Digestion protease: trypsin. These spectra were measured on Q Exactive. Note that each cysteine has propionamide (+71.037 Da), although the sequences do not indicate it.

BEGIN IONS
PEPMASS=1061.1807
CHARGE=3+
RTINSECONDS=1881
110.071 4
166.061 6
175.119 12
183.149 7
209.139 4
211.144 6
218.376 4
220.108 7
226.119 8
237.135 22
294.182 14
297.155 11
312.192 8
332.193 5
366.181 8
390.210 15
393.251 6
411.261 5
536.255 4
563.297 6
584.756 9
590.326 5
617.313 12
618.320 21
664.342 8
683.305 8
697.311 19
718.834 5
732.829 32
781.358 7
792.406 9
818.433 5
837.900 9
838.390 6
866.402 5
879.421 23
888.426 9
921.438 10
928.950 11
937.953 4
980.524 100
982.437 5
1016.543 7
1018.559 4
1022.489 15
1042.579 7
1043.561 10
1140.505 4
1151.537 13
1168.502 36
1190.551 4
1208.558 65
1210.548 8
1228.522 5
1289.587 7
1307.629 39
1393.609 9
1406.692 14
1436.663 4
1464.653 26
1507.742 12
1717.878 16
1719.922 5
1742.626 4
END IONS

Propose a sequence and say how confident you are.
VHEQTYSHGEPQAPLTVVGETEQTGTMVR
Estimated confidence: 99%
Also possible: none in contention

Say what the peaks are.
Imm-H at 110.071, y1 at 175.119, PL-28 internal at 183.149, a2 at 209.139, PL internal at 211.144, PQ internal at 226.119, b2 at 237.135, PLT-18 internal at 294.182, PQA internal at 297.155, PLT internal at 312.192, b3 at 366.181, PLTV internal at 411.261, y5 at 563.297, b10^2+ at 584.756, y6 at 664.342, b12^2+ at 697.311, b13^2+ at 732.829, b14^2+ at 781.358, y7 at 792.406, b15^2+ at 837.900, b16-18^2+ at 879.421, b16^2+ at 888.426, y8 at 921.438, b17-18^2+ at 928.950, b17^2+ at 937.953, b8 at 982.437, y9 at 1022.489, a10 at 1140.505, y10 at 1151.537, b10 at 1168.502, y11-18 at 1190.551, y11 at 1208.558, y12 at 1307.629, b12 at 1393.609, y13 at 1406.692, a13 at 1436.663, b13 at 1464.653, y14 at 1507.742, y16 at 1717.878

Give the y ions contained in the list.
y1, y5, y6, y7, y8, y9, y10, y11, y12, y13, y14 and y16.

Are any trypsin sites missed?
There are none.